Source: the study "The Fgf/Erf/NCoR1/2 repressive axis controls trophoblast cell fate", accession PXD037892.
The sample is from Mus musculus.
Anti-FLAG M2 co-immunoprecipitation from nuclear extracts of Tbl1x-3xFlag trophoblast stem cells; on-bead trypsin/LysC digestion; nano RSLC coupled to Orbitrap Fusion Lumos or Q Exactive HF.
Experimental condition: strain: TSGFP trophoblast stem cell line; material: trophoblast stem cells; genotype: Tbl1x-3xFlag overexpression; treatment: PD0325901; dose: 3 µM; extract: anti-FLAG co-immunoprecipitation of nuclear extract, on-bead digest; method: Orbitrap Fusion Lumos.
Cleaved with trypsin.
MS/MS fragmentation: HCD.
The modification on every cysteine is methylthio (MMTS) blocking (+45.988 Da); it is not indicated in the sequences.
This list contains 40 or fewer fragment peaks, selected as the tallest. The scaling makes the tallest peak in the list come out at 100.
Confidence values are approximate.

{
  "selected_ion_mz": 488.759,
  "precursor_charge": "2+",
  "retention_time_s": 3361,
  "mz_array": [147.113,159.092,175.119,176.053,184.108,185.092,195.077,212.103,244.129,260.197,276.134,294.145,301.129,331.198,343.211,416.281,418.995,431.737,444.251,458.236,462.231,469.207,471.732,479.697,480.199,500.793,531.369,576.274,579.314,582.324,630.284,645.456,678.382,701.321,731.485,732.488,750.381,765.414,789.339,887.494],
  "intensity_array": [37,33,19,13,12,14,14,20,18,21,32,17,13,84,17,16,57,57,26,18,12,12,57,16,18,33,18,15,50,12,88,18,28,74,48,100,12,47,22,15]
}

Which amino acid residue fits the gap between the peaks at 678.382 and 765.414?
The gap amounts to 87.032; the matching residue is serine (S) at residue mass 87.032.

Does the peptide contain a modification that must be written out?
None to report.

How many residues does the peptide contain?
A total of 9 residues.

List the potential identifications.
NPSVFTPSK
Match confidence: 99%

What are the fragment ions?
- y1, 147.113
- a2, 184.108
- b2-17, 195.077
- b2, 212.103
- y3, 331.198
- y8^2+, 431.737
- y5, 579.314
- y6, 678.382
- y7, 765.414

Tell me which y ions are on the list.
y1, y3, y5, y6, y7 and y8.

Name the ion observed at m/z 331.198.
m/z 331.198: y3, the last 3 residues (PSK), charge 1+.